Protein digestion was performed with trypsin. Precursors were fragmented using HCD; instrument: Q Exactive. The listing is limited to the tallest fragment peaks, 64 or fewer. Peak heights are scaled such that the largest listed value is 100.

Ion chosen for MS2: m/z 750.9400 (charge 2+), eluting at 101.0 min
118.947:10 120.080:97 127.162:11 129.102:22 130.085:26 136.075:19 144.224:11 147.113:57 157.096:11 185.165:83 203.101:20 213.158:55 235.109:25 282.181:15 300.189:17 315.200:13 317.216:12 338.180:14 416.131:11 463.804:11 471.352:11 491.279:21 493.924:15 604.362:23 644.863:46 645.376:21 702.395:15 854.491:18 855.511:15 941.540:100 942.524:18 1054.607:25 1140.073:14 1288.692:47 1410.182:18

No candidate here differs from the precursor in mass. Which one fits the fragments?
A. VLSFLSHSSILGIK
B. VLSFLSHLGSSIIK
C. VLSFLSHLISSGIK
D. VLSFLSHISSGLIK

It is C, VLSFLSHLISSGIK.

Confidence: high, 99%
Peaks accounted for:
941.540 → y9
120.080 → imm(F)
185.165 → a2
147.113 → y1
213.158 → b2
644.863 → y12 2+
130.085 → y1-NH3
1054.607 → y10
604.362 → y6
129.102 → y1-H2O
491.279 → y5
854.491 → y8
300.189 → b3
282.181 → b3-H2O
338.180 → internal LSH
317.216 → y3